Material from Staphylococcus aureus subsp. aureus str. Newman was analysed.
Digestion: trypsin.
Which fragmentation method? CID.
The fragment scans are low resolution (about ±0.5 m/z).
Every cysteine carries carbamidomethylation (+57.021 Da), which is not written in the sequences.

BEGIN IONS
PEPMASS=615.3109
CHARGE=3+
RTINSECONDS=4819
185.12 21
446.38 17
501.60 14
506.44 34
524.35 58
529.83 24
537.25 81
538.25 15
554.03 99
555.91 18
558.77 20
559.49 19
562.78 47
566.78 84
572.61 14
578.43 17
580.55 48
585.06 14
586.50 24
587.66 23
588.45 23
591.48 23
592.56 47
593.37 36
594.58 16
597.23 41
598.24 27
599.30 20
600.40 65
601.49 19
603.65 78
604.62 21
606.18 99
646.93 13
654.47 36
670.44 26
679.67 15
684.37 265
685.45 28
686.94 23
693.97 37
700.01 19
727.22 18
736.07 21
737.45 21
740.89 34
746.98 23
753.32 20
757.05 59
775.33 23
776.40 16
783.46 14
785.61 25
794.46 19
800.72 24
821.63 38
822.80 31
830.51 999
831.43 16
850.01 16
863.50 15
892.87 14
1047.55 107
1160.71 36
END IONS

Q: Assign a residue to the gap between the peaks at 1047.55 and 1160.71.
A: Peak-to-peak difference 113.16; matches leucine or isoleucine (L/I), residue mass 113.08.

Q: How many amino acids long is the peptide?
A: Residue count: 15.

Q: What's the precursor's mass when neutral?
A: That works out to 1842.911 Da: (m/z − 1.00728) × 3.

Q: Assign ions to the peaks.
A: 537.25 (y4), 684.37 (y5), 757.05 (y12++), 830.51 (y13++), 554.03 (y13+++), 185.12 (b2), 1047.55 (b9), 524.35 (b9++), 1160.71 (b10), 654.47 (b11++), 736.07 (b12++), 785.61 (b13++), 538.25 (y4 iso1), 685.45 (y5 iso1)

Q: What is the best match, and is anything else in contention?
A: AIFNNEDKDIFYVQK
Match probability: 99%

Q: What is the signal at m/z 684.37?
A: At m/z 684.37: y5, corresponding to the last 5 residues (FYVQK), charge 1+.

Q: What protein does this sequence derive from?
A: N-acetyltransferase family protein (NWMN_2596, A0A0H3KAT2), residues 153 to 167.

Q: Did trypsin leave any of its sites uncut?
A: Missed sites: 1, after K8.